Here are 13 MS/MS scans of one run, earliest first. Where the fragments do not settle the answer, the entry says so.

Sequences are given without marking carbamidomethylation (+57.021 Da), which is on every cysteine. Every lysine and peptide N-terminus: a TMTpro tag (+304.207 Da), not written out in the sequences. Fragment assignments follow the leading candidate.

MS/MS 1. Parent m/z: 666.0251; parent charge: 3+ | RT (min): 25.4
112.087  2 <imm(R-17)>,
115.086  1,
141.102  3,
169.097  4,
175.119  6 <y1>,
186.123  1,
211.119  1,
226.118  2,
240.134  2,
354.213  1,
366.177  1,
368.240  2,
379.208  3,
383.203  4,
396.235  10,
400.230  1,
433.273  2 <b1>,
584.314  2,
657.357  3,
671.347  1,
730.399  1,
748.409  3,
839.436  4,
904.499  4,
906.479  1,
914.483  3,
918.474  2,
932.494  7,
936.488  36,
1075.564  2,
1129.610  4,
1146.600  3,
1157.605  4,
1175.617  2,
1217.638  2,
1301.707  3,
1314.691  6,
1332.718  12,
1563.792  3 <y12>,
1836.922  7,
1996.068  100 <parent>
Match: QPSAGGEEEEKAR
Certainty: tentative

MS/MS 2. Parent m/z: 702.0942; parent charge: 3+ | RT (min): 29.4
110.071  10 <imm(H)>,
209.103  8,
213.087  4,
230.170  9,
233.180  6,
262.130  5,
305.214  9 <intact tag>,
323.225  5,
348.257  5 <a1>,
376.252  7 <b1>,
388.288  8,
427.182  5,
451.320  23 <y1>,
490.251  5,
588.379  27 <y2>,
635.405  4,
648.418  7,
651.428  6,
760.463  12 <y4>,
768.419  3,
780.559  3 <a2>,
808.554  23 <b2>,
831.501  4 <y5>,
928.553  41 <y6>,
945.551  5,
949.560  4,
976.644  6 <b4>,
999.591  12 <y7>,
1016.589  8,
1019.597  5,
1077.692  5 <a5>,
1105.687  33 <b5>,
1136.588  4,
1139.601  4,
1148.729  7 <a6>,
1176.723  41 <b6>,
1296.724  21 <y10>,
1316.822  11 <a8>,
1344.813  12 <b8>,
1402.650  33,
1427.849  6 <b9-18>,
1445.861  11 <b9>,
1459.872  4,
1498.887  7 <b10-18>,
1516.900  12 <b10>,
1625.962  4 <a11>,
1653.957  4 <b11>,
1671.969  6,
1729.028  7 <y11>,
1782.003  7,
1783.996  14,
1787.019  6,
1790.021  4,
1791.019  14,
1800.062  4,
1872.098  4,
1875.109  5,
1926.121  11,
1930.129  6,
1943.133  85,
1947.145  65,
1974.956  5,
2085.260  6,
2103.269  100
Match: AKPAEAPATAHK
Certainty: firm

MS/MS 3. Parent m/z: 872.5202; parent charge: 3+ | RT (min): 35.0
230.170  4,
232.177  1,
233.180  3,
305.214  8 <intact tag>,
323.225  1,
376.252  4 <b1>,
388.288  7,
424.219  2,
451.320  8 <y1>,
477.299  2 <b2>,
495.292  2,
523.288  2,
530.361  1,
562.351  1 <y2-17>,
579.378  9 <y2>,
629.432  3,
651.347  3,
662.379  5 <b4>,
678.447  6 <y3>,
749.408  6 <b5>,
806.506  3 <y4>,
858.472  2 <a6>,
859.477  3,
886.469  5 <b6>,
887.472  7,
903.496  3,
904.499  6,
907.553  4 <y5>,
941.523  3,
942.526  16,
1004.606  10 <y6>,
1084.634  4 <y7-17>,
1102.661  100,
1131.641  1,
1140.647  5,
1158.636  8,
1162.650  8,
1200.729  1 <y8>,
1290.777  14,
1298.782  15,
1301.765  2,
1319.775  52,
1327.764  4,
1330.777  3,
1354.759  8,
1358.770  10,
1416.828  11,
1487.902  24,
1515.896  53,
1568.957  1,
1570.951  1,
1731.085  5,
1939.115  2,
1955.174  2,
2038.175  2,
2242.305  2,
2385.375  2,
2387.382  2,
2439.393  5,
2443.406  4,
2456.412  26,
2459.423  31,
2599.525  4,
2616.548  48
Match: ATGQSHKPVPPTQVQK
Certainty: good

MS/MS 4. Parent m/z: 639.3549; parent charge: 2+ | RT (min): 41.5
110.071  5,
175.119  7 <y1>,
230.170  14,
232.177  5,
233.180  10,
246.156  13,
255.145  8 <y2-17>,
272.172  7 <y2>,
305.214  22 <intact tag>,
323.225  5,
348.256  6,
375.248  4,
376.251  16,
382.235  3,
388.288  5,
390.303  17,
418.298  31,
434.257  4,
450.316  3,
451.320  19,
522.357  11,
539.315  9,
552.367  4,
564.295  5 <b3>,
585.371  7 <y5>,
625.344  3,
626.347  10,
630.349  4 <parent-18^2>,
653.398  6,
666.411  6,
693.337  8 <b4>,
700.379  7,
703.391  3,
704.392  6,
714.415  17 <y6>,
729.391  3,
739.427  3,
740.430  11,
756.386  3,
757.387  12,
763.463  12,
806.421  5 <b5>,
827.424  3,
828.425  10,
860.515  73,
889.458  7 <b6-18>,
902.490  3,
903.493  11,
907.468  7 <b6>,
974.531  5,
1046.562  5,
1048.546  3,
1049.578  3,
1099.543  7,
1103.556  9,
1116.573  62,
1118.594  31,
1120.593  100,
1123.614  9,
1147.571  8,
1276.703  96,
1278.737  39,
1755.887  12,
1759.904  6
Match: GSDELTVPR
Certainty: good

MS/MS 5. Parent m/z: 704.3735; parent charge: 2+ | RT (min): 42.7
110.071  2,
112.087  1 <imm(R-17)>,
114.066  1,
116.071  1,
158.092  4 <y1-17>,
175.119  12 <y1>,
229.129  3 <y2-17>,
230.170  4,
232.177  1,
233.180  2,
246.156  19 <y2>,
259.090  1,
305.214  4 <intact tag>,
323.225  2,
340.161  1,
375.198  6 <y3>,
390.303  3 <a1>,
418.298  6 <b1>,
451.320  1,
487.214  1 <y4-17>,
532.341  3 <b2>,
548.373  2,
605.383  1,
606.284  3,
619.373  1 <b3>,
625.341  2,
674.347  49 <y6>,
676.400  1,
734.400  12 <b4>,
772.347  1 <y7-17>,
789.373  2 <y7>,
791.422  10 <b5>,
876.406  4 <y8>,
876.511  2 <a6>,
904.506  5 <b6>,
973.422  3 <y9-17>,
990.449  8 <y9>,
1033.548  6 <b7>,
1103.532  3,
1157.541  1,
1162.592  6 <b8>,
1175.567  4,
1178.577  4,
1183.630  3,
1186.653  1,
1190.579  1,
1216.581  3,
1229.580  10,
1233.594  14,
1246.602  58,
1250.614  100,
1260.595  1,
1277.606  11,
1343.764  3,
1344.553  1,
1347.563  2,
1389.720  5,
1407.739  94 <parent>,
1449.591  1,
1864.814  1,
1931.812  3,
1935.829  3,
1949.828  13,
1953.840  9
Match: LNSDGLEEAR
Certainty: firm

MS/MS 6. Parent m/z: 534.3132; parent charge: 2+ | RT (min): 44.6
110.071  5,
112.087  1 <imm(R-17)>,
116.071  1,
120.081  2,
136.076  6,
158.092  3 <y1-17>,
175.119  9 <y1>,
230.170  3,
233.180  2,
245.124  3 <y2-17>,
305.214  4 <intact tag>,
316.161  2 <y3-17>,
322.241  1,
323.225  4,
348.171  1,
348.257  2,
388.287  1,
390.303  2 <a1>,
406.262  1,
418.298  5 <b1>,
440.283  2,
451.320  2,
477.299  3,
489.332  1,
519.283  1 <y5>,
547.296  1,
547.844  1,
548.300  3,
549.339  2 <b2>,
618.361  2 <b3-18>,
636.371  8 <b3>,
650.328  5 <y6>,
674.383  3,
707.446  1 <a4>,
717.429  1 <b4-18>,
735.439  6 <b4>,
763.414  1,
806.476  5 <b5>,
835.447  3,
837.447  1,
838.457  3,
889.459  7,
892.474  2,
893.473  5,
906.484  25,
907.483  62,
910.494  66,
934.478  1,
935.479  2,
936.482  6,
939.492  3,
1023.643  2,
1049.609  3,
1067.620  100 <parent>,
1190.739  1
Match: IMSVASR
Certainty: good

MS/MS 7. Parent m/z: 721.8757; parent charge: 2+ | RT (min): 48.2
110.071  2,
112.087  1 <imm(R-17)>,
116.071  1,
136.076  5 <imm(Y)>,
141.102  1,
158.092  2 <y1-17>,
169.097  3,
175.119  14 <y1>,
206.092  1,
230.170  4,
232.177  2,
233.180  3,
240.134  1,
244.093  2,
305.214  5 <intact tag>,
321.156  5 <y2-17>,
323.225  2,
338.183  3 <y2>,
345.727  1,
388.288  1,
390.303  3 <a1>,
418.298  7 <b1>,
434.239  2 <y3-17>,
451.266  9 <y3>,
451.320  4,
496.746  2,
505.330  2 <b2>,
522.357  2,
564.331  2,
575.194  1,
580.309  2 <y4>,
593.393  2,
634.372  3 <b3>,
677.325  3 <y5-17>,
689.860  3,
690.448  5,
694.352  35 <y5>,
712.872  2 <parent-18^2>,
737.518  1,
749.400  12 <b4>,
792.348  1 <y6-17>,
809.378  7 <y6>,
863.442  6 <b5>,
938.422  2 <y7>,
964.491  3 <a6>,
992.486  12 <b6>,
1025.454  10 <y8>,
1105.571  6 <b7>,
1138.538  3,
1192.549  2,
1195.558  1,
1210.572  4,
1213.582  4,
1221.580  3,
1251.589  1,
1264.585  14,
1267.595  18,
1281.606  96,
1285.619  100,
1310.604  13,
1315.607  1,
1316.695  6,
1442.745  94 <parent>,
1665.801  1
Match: LSEDNELYR
Certainty: firm

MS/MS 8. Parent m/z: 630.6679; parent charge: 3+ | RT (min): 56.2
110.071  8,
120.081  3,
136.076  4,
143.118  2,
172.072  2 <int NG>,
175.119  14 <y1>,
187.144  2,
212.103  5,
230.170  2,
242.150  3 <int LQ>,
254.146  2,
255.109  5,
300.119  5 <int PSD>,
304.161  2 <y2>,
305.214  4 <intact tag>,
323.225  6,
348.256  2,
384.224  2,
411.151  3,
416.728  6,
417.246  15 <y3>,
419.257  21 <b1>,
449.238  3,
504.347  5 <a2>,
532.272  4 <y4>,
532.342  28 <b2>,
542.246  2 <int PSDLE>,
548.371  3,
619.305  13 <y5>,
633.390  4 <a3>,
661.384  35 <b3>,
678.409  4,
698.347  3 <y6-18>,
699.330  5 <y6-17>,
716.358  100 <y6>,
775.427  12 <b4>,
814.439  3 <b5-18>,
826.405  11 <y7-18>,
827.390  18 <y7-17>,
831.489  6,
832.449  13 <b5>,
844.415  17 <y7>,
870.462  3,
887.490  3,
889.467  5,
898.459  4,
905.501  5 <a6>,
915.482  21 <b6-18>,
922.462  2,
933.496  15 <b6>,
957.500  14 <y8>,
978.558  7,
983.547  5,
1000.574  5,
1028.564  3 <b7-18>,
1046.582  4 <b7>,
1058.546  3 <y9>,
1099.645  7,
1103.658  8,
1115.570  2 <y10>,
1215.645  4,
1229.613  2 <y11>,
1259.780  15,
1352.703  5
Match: NLENGTLQPSDLER
Certainty: firm

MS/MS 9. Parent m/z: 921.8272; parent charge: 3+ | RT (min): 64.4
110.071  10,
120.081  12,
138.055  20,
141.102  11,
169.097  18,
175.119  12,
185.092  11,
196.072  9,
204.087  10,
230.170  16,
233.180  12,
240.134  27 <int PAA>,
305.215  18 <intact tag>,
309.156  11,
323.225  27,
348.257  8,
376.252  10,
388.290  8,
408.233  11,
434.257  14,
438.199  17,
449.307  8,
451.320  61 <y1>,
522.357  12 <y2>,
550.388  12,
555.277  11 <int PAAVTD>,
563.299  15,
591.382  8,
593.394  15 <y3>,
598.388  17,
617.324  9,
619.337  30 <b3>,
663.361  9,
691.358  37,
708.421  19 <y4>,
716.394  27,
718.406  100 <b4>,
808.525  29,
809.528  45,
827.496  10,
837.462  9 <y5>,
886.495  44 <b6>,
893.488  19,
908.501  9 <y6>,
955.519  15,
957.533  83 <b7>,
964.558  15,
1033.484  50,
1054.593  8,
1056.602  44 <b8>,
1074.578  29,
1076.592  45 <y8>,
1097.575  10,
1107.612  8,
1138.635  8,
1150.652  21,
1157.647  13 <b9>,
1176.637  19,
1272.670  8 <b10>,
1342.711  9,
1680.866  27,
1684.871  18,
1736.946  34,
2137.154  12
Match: QADVPAAVTDAAATTPAAEDAAK
Certainty: firm

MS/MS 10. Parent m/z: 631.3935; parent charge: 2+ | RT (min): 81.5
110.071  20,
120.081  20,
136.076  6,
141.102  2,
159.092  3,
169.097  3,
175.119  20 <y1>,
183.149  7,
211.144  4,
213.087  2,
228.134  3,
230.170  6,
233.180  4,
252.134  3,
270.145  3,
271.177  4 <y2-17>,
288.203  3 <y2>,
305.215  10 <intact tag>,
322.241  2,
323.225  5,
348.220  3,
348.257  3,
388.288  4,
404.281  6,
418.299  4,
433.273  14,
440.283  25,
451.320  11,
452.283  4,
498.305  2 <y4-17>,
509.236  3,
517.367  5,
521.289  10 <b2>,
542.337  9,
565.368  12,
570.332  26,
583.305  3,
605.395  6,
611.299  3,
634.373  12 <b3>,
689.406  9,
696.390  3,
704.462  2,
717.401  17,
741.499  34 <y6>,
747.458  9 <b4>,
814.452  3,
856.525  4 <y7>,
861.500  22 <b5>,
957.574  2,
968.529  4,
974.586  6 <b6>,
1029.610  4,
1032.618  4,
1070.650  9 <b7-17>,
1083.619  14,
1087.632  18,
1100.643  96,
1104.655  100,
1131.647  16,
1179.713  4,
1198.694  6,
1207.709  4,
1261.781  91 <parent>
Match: TDLLNIIR
Certainty: firm

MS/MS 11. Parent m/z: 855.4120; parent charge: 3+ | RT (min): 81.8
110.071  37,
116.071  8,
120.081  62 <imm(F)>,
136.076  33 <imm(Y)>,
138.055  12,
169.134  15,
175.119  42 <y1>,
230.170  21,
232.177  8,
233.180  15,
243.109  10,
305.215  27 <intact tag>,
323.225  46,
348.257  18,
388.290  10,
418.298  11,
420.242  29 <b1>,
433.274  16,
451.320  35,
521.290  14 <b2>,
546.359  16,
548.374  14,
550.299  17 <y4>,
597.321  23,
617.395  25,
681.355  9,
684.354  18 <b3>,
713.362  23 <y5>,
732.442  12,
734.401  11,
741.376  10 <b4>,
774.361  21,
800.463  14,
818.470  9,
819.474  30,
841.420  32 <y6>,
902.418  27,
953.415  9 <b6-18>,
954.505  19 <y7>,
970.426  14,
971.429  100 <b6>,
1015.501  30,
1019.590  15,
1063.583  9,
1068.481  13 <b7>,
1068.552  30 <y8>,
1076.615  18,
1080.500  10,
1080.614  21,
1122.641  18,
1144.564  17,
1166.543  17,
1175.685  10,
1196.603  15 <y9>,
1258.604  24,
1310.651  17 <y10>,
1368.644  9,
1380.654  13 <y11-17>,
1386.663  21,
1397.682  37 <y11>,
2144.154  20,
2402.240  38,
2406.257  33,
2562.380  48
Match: DTYGDDPVSNQNIQYFLDR
Certainty: firm

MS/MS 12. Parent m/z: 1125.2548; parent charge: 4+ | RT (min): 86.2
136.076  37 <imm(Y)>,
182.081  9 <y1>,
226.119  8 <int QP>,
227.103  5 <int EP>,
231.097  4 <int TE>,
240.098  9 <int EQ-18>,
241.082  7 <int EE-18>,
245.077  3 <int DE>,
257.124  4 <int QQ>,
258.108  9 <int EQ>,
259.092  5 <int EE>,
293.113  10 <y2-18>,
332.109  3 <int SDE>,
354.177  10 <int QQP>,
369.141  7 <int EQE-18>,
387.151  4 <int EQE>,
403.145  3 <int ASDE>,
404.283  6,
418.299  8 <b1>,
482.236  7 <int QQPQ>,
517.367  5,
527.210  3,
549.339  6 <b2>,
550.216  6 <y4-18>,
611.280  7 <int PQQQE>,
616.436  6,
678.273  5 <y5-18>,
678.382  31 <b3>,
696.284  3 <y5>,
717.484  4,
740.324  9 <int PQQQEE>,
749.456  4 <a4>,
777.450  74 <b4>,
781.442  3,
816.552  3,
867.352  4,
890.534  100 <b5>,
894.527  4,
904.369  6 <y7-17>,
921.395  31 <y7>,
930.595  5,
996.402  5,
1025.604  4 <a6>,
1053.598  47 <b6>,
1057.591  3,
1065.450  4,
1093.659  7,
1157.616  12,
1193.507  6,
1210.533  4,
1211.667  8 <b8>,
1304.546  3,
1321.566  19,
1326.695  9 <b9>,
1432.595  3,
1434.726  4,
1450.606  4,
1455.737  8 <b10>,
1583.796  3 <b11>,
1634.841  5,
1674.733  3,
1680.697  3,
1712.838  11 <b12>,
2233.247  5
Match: LMEVLYASDEQEGQTEEPEVEEQTHDQQPQQQEEY
Certainty: good

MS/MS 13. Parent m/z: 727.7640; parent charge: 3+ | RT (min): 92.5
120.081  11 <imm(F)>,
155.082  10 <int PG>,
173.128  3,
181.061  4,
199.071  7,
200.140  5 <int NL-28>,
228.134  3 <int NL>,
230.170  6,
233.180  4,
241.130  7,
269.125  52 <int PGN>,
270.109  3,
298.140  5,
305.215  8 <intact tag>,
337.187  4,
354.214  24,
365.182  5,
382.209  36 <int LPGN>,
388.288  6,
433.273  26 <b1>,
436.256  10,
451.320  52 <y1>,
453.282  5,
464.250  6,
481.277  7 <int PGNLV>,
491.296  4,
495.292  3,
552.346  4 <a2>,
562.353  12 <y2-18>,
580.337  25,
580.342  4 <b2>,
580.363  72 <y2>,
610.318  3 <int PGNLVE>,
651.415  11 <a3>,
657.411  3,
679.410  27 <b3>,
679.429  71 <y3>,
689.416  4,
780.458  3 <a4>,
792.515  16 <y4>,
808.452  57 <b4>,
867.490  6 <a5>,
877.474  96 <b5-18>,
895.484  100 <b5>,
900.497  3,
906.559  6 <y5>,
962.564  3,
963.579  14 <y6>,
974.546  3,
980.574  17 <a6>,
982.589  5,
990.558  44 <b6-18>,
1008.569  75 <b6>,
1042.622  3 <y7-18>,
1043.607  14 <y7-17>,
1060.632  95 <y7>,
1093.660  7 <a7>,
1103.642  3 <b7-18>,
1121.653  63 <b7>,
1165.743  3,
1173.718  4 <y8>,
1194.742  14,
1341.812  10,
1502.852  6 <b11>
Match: QFVESLLPGNLVEK
Certainty: firm

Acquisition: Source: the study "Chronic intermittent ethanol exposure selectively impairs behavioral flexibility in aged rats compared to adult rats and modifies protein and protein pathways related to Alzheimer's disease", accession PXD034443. Derived from Rattus norvegicus. Experimental condition: material: hippocampus; time: aged (70 weeks old at start); tmt mix: ethanol gavage and water gavage rats; fraction: 13. The protein sample was treated with trypsin for digestion. The data come from Q Exactive HF.